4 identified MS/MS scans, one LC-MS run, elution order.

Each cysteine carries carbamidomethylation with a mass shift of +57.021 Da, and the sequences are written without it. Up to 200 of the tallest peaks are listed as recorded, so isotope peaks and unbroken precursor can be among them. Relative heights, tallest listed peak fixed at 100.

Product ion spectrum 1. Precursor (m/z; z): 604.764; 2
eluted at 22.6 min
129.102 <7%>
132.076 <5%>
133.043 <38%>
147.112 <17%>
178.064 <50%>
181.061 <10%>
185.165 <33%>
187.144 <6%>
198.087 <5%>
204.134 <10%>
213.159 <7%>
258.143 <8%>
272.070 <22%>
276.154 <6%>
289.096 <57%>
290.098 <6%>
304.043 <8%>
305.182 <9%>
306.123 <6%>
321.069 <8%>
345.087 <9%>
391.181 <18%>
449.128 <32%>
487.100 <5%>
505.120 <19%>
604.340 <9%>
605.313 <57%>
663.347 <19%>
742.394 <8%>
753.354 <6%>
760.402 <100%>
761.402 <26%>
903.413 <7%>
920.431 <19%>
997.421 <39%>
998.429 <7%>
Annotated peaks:
- y1-H2O+, 129.102
- a1+, 133.043
- y1+, 147.112
- y2+, 204.134
- b2-NH3+, 272.070
- b2+, 289.096
- b2+ isotope, 290.098
- y3+, 305.182
- b3+, 449.128
- y6+, 663.347
- y7-H2O+, 742.394
- y7+, 760.402
- y7+ isotope, 761.402
- y8-NH3+, 903.413
- y8+, 920.431
Candidate peptides:
#1 CQCPPNFTGK [very high]
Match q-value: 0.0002 | Neutral mass: 1207.513 Da

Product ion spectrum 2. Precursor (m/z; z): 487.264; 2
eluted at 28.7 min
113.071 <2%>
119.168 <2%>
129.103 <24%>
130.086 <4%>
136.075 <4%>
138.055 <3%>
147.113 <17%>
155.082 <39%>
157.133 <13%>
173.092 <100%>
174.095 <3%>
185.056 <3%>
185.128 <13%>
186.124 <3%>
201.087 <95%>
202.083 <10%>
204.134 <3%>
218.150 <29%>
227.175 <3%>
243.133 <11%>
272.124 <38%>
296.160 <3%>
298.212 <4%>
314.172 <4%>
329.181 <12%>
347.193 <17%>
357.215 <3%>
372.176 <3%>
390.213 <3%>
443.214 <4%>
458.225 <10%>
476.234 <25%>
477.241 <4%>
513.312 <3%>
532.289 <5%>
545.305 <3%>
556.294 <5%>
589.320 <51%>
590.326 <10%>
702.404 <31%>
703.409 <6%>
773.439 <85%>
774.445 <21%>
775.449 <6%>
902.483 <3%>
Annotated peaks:
- y1-H2O+, 129.103
- y1-NH3+, 130.086
- y1+, 147.113
- int. AL-CO, 157.133
- a2+, 173.092
- a2+ isotope, 174.095
- int. AL, 185.128
- b2+, 201.087
- y2+, 218.150
- int. LL, 227.175
- int. LE, 243.133
- b3+, 272.124
- int. EAL-H2O, 296.160
- int. ALL, 298.212
- int. EAL, 314.172
- y3-H2O+, 329.181
- y3+, 347.193
- int. LEE, 372.176
- int. LEEA, 443.214
- y4-H2O+, 458.225
- y4+, 476.234
- y4+ isotope, 477.241
- y5+, 589.320
- y5+ isotope, 590.326
- y6+, 702.404
- y6+ isotope, 703.409
- y7+, 773.439
- y7+ isotope, 774.445
- y7+ 2nd isotope, 775.449
- y8+, 902.483
Candidate peptides:
#1 AEALLEEAK [very high]
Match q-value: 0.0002 | Neutral mass: 972.513 Da

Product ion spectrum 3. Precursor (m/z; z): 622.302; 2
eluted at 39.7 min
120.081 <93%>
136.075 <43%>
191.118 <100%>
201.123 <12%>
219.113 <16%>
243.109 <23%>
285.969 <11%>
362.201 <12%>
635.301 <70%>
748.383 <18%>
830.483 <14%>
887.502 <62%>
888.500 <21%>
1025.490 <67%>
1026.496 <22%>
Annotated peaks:
- imm(F), 120.081
- imm(Y), 136.075
- a2+, 191.118
- b2+, 219.113
- y3+, 362.201
- y6+, 635.301
- y7+, 748.383
- y10+, 1025.490
- y10+ isotope, 1026.496
Candidate peptides:
#1 AFGGYLGTDQSK [high]
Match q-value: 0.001 | Neutral mass: 1242.589 Da

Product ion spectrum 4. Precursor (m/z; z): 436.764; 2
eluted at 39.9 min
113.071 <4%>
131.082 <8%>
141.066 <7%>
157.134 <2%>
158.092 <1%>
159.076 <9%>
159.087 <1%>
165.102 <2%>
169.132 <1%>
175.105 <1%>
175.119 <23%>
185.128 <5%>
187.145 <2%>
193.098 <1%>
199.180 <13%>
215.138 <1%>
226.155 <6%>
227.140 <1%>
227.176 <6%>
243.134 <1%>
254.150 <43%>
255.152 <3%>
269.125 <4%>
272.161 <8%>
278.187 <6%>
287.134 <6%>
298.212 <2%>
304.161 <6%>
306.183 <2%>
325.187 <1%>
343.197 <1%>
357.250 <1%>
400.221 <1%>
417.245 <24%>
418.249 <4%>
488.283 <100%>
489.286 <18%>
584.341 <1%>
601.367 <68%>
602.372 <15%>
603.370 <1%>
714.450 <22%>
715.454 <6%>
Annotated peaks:
- a2+, 131.082
- b2-H2O+, 141.066
- int. LA-CO, 157.134
- y1-NH3+, 158.092
- b2+, 159.076
- y1+, 175.119
- int. LA, 185.128
- int. TL-CO, 187.145
- int. LL-CO, 199.180
- int. TL, 215.138
- int. LL, 227.176
- int. IE, 243.134
- b3-H2O+, 254.150
- b3-H2O+ isotope, 255.152
- b3+, 272.161
- y2-NH3+, 287.134
- int. LLA, 298.212
- y2+, 304.161
- y3-NH3+, 400.221
- y3+, 417.245
- y3+ isotope, 418.249
- y4+, 488.283
- y4+ isotope, 489.286
- y5-NH3+, 584.341
- y5+, 601.367
- y5+ isotope, 602.372
- y5+ 2nd isotope, 603.370
- y6+, 714.450
- y6+ isotope, 715.454
Candidate peptides:
#1 GTLLAIER [very high]
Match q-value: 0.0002 | Neutral mass: 871.513 Da

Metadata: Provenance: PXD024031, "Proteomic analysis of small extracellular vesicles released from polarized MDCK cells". The sample was sourced from Canis lupus familiaris. The study asks whether polarized epithelial cells release distinct types of small extracellular vesicles from their apical and basolateral sides. Small extracellular vesicles were isolated from the conditioned media of polarized MDCK cells grown on culture inserts and analysed by shotgun proteomics. Experimental condition: strain: MDCK; material: small extracellular vesicles (100,000 g pellet) from conditioned medium; medium: culture medium without fetal bovine serum. Proteins were subjected to digestion with trypsin. Instrument for these spectra: Q Exactive.